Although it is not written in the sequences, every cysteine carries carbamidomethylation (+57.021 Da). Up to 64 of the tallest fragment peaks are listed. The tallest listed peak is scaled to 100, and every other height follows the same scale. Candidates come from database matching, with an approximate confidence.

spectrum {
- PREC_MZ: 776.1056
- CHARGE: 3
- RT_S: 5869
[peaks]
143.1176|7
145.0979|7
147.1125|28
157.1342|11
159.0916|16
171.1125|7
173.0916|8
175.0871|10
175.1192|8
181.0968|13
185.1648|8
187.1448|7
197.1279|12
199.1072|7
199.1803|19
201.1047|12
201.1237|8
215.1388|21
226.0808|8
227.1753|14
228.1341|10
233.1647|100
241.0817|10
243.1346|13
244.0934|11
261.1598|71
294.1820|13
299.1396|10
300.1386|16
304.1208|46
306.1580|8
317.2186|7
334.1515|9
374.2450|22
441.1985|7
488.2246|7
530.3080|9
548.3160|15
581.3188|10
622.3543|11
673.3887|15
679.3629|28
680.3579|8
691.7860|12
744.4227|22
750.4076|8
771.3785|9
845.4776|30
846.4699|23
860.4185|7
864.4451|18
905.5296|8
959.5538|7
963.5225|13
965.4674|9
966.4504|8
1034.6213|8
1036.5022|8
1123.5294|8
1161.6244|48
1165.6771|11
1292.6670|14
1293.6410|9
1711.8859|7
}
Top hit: FIIIPLHSLMPTVNQTQVFK - 0.99
Calculated monoisotopic mass: 2325.2919 Da | Matched intensity: 54% | Cleavages seen: 11 of 19 | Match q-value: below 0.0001 | Protein match: ATP-dependent DNA/RNA helicase DHX36 (DHX36, Q05B79) | Species: Bos taurus
Fragment assignments:
233.16  a(2)+
261.16  b(2)+
1161.62  y(10)+
679.36  internal-PLHSLM
147.11  y(1)+
374.25  b(3)+
199.18  internal-II-CO
864.45  y(7)+
673.39  b(12)-H2O++
548.32  internal-PLHSL
227.18  internal-II
1292.67  y(11)+
963.52  y(8)+
181.10  internal-PT-H2O
294.18  y(2)+
197.13  y(3)++
1165.68  b(10)+
622.35  y(5)+
228.13  internal-QV
581.32  y(10)++
750.41  y(6)+
201.12  internal-SL
1034.62  b(9)+
171.11  internal-PT-CO
199.11  internal-PT

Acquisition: The sample comes from Bos taurus. Sample details: material: anterior pituitary; time: 21 weeks of age. Proteins were cut into peptides with trypsin. Instrument = Q Exactive HF; fragmentation = HCD.